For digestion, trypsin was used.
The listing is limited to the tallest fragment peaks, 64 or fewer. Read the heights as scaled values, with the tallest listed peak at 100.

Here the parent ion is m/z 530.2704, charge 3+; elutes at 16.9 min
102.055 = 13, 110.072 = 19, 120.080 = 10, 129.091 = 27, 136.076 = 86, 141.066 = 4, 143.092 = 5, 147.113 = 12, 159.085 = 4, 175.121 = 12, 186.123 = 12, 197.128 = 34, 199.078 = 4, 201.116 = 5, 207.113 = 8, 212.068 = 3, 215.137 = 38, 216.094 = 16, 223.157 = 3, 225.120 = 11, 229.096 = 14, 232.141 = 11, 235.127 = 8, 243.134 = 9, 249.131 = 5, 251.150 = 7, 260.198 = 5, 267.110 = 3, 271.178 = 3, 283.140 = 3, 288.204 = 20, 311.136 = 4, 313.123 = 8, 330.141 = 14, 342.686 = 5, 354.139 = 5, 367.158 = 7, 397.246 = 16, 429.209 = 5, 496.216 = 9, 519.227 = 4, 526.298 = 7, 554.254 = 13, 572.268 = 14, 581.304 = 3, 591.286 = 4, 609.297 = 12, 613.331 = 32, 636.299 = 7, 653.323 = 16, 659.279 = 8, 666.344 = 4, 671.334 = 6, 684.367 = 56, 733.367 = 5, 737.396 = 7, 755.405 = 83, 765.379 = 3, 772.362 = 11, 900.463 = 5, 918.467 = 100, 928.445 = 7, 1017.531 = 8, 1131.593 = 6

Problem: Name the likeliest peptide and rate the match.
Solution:
* ELTNNVYAASEHLK	99%

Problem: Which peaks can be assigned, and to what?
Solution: [(147.113, "y1"), (260.198, "y2"), (526.298, "y4"), (613.331, "y5"), (684.367, "y6"), (342.686, "y6++"), (755.405, "y7"), (918.467, "y8"), (1017.531, "y9"), (243.134, "b2"), (572.268, "b5"), (671.334, "b6"), (737.396, "y7-H2O"), (900.463, "y8-H2O"), (225.120, "b2-H2O"), (554.254, "b5-H2O"), (653.323, "b6-H2O"), (102.055, "a1"), (215.137, "a2"), (223.157, "internal HL-CO"), (251.150, "internal HL"), (267.110, "internal EH"), (330.141, "internal TNN"), (354.139, "internal SEH"), (429.209, "internal TNNV"), (110.072, "H immonium"), (136.076, "Y immonium")]

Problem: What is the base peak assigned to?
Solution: The annotation at m/z 918.467 is y8, which stands for the last 8 residues (YAASEHLK), charge 1+.

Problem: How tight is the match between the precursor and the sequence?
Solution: The m/z calculates to 530.2704, so the error is +0.1 ppm.

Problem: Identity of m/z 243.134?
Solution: The m/z 243.134 peak is b2, meaning the first 2 residues (EL), charge 1+.